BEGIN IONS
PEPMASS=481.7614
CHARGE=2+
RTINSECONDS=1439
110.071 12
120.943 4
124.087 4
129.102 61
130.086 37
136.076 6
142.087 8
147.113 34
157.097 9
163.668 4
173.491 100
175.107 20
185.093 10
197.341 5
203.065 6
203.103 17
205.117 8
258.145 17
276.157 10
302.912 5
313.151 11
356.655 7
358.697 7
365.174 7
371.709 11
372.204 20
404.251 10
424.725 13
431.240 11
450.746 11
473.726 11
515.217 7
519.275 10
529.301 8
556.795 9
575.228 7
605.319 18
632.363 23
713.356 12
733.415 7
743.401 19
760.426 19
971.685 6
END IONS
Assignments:
- 129.102: y1-H2O+
- 130.086: y1-NH3+
- 147.113: y1+
- 632.363: y5+
- 258.145: y2-H2O+
- 313.151: b3-H2O+
- 404.251: y3+
- 276.157: y2+
- 519.275: y4+
Best candidate: KDSLDKEK
Confidence in the match: very strong, 98%
Next best: none
Mods: none
Formula: C40H71N11O16
Mass error: +0.2 ppm
Bond coverage: 5 of 7
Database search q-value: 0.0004
Source protein: Ceruloplasmin (CP, P00450)
Protein's organism: Homo sapiens
Order taken from the database: K1-S3

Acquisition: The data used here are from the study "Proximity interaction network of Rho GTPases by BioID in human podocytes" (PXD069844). organism=Homo sapiens. The sample: material: immortalized podocytes, streptavidin pulldown; treatment: BioID bait Rac1; genotype: nucleotide-free mutant. The protease used was trypsin. Instrument = Orbitrap Fusion.